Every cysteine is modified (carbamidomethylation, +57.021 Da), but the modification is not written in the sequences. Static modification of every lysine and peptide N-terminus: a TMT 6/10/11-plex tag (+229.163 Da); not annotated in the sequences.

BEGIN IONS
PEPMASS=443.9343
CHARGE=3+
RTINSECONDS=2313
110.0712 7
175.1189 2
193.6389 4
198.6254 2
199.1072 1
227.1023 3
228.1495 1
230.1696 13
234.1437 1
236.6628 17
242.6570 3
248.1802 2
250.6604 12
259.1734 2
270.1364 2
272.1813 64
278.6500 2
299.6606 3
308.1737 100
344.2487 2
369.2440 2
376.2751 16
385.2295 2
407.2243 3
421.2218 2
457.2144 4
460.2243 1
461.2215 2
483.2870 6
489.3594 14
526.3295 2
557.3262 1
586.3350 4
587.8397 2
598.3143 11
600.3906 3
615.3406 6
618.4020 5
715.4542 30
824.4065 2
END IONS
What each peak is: 376.2751 is y1 +K | 489.3594 is y2 +L | 618.4020 is y3 +E | 715.4542 is y4 +P | 193.6389 is b1^2 +R | 250.6604 is b2^2 +N | 615.3406 is b3 +D | 308.1737 is b3^2 | 421.2218 is b5^2 +PE | 600.3906 is y3-H2O | 483.2870 is b2-NH3 | 598.3143 is b3-NH3 | 299.6606 is b3-NH3^2 | 824.4065 is b5-NH3 | 199.1072 is int PE-CO | 227.1023 is int PE | 230.1696 is whole tag
Peptide call: RNDPELK
Confidence in the match: very strong, 99%
Modified residues: only the fixed ones
Chemical formula: C52[13C]8H102N14[15N]2O17
Precursor mass error: -0.5 ppm
Share of listed intensity explained: 64%
Peptide ends: one end was not made by the enzyme
Order not fixed by the main ion series: none

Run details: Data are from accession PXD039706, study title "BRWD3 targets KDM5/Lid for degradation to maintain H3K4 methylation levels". The sample material stems from Drosophila melanogaster. Sample details: material: embryos; time: 18-24 h after egg laying; extract: anti-HA immunoprecipitation; mixed conditions: BRWD3-HA IP and Oregon-R control IP, 3 replicates each. Protein digestion was performed with trypsin. Fragmentation: HCD; instrument: Orbitrap Fusion.